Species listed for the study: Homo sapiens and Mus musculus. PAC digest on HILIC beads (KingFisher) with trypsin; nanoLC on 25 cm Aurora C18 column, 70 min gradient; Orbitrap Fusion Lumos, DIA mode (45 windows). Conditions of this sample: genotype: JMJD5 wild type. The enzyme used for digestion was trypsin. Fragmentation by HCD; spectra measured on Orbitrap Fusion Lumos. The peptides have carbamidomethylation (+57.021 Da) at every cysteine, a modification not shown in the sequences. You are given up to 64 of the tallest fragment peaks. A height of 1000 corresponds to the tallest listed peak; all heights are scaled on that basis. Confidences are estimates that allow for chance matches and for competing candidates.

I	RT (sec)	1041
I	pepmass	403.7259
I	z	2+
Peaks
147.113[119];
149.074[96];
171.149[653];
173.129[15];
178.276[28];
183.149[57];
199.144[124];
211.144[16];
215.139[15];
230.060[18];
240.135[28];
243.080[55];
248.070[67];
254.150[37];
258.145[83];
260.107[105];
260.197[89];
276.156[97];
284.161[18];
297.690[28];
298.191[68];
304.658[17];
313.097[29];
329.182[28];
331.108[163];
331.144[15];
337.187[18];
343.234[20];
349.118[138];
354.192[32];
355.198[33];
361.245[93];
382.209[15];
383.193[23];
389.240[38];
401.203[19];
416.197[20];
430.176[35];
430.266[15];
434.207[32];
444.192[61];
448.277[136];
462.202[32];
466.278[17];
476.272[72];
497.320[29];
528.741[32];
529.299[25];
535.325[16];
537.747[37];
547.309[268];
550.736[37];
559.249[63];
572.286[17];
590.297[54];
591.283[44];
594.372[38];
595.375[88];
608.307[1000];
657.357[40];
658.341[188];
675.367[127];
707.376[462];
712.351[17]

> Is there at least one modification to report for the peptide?
No, there is none to report.

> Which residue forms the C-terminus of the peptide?
Lysine, K.

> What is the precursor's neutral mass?
Applying (m/z − 1.00728) × 2 yields 805.437 Da.

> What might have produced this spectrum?
1. VVCSTLK: very strong, 99%

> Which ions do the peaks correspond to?
m/z 608.307: y5
m/z 171.149: a2
m/z 707.376: y6
m/z 331.108: CST-H2O internal
m/z 349.118: CST internal
m/z 448.277: y4
m/z 199.144: b2
m/z 147.113: y1
m/z 361.245: y3
m/z 260.197: y2
m/z 248.070: CS internal
m/z 590.297: y5-H2O
m/z 591.283: y5-NH3
m/z 354.192: y6++
m/z 462.202: CSTL internal
m/z 343.234: y3-H2O
m/z 230.060: CS-H2O internal
m/z 304.658: y5++
m/z 430.266: y4-H2O
m/z 215.139: TL internal
Apparently also in the isolation window: MQASIEK (2+, m/z 403.71): b2 260.107, y2 276.156, b3 331.144, y3 389.240, y4 476.272, y5 547.309, y6 675.367